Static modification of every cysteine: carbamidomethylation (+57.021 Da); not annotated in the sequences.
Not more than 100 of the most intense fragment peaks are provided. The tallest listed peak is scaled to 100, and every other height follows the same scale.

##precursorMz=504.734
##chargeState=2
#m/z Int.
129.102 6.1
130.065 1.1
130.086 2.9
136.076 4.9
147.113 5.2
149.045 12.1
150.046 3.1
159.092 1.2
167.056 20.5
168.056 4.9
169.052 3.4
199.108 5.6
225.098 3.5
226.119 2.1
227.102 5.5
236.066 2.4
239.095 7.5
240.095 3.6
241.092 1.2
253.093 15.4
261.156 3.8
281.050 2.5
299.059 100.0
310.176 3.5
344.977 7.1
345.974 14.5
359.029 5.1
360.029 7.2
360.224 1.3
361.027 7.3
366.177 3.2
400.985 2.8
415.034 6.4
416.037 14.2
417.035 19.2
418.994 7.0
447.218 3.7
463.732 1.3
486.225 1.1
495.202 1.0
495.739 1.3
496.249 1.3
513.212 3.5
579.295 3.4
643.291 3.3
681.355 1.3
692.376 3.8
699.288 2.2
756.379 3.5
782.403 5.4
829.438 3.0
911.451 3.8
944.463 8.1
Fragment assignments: {"147.11": "y1", "310.18": "y2", "496.25": "y3", "643.29": "y4", "756.38": "y5", "447.22": "y6++", "253.09": "b2", "366.18": "b3", "513.21": "b4", "699.29": "b5", "129.10": "y1-H2O", "130.09": "y1-NH3", "579.30": "y4-CH4SO", "692.38": "y5-CH4SO", "829.44": "y6-CH4SO", "495.20": "b4-H2O", "225.10": "a2", "136.08": "Y immonium", "159.09": "W immonium"}
Best match: DHIM(+15.99)WYK - 99%
PTMs: oxidation on M4 | Theoretical neutral mass: 1007.4535 Da | Backbone bonds with an ion: 6 of 6 | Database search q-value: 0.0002 | Measured neutral mass: 1007.453 Da | Order not fixed by the main ion series: none

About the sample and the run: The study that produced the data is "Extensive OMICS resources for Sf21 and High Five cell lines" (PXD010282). The study covers Spodoptera frugiperda and Trichoplusia ni. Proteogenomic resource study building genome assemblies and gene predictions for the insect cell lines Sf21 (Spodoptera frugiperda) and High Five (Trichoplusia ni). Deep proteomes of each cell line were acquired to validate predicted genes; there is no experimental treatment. Experimental condition: strain: High Five; material: cells; extract: tryptic peptides, high pH reversed-phase prefractionated; method: MaxQuant Andromeda peak list, HCD FTMS. Enzyme used for proteolysis: trypsin. The software merged each recognised isotope cluster into one peak at charge 1.